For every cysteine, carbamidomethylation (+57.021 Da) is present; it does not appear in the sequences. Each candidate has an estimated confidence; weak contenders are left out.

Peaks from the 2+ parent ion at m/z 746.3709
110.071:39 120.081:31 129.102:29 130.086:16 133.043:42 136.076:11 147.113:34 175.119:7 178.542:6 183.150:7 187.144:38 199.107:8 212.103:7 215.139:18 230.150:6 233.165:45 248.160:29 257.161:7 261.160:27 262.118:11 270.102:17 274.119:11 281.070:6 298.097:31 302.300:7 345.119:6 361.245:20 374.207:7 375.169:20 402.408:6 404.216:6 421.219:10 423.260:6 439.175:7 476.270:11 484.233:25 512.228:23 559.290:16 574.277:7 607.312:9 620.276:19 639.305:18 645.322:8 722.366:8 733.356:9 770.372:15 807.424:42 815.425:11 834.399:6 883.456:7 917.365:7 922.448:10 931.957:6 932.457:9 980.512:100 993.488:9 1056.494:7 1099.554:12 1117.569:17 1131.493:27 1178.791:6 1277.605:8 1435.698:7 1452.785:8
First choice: TLCHPIYMDLTK
Estimated probability: 99%
Chemical formula: C66H106N16O19S2
Mass error: +0.7 ppm
Intensity explained: 65%
Bonds covered: 10 of 11
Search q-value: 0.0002
Organism: Phaffia rhodozyma
Precursor neutral mass: 1490.727 Da
Order taken from the database: T1-L2
Peak assignments: 147.113 = y1 +K, 248.160 = y2 +T, 361.245 = y3 +L, 476.270 = y4 +D, 607.312 = y5 +M, 770.372 = y6 +Y, 883.456 = y7 +I, 980.512 = y8 +P, 1117.569 = y9 +H, 559.290 = y9^2, 1277.605 = y10 +C, 639.305 = y10^2, 215.139 = b2 +TL, 375.169 = b3 +C, 512.228 = b4 +H, 722.366 = b6 +PI, 1131.493 = b9 +YMD, 129.102 = y1-H2O, 130.086 = y1-NH3, 230.150 = y2-H2O, 1099.554 = y9-H2O, 187.144 = a2, 484.233 = a4, 270.102 = internal CH-CO, 298.097 = internal CH, 374.207 = internal PIY, 620.276 = internal PIYMD, 733.356 = internal PIYMDL, 110.071 = immonium H, 133.043 = immonium C(cam), 136.076 = immonium Y

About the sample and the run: The sample derives from Phaffia rhodozyma. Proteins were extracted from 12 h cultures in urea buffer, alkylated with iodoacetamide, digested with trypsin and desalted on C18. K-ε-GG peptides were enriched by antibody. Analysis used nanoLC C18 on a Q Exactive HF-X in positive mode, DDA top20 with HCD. Recorded for this sample: strain: CBS 6938; genotype: wild type; material: cells; time: 12 h culture; extract: K-ε-GG ubiquitin remnant peptide enrichment. Proteins were subjected to digestion with trypsin. The fragmentation method was HCD, and the measurements were made on Q Exactive HF-X.